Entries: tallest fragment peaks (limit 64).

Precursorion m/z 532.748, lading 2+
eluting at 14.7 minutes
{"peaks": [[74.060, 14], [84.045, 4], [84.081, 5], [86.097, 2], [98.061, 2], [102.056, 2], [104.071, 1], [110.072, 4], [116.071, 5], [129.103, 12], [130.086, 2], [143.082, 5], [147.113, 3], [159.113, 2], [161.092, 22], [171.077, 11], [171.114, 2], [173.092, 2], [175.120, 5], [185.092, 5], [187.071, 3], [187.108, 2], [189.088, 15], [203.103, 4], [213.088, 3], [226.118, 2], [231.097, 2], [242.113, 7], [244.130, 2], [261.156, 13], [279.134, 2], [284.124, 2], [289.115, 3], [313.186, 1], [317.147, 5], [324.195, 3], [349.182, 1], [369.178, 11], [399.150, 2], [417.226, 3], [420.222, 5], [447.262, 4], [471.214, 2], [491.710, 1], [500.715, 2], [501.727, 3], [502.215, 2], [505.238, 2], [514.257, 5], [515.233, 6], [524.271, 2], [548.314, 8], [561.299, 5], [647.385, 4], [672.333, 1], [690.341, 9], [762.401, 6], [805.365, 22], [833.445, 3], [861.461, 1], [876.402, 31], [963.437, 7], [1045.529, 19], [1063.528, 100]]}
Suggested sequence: TSADENSVNK
Confidence: near certain, 99%
PTMs: none; Matched intensity: 43%; Bonds covered: 8 of 9; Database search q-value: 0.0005; From protein: Microtubule-associated protein 9 (MAP9, Q49MG5); Organism: Homo sapiens; Precursor neutral mass: 1063.481 Da; Residues whose order the peaks leave open: S7-V8
What each peak is: a1 74.060, Imm-E-H2O 84.045, Imm-K-NH3 84.081, Imm-E 102.056, y1-H2O 129.103, y1-NH3 130.086, y1 147.113, a2 161.092, b2-H2O 171.077, b2 189.088, b3-H2O 242.113, y2-NH3 244.130, y2 261.156, y4 447.262, y5 561.299, y6-H2O 672.333, y6 690.341, y7 805.365, y8 876.402, y9 963.437

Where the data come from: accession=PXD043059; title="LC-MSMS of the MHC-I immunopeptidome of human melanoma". Sample source (organism): Homo sapiens. Sample details: extract: MHC class I immunoprecipitated peptides. The peptides under study were measured in the absence of a protease digestion step. The mass spectrometer used for acquisition was orbitrap.